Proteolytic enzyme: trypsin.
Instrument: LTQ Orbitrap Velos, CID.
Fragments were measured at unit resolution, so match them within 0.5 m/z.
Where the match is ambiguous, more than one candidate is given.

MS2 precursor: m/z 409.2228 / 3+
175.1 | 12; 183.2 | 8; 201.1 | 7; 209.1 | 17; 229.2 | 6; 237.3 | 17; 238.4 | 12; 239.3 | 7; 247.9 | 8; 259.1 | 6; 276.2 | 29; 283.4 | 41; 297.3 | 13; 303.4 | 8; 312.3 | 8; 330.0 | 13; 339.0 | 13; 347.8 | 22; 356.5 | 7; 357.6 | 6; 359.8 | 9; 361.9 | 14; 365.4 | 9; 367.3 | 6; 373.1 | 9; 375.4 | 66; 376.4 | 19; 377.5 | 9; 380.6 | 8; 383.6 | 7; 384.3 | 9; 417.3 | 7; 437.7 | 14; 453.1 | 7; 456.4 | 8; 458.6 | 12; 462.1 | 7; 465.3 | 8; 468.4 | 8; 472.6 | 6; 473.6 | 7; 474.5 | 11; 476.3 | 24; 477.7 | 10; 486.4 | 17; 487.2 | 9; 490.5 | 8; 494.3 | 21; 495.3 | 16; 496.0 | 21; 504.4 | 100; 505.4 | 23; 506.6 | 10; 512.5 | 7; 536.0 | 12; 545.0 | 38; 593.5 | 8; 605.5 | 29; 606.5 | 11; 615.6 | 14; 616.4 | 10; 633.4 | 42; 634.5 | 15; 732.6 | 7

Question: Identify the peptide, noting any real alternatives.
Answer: HVKEVEEVTR
Estimated confidence: near certain

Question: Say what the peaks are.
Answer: {"y1": 175.1, "b2": 237.3, "b4(2+)": 247.9, "y2": 276.2, "b5(2+)": 297.3, "b6(2+)": 361.9, "b3": 365.4, "y3": 375.4, "y3 M+1": 376.4, "y4-18 or y8-18(2+)": 486.4, "b4": 494.3, "y4": 504.4, "y4 M+1": 505.4, "y9(2+)": 545.0, "b5": 593.5, "y5": 633.4, "y5 M+1": 634.5, "y6": 732.6}

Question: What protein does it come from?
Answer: Arginase (rocF, A0A558GEV3), residues 70 to 79.

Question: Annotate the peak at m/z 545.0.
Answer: m/z: 545.0 | Ion: y9(2+) | Description: the last 9 residues (VKEVEEVTR), charge 2+

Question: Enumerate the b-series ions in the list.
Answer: b2, b3, b4, b5 and b6.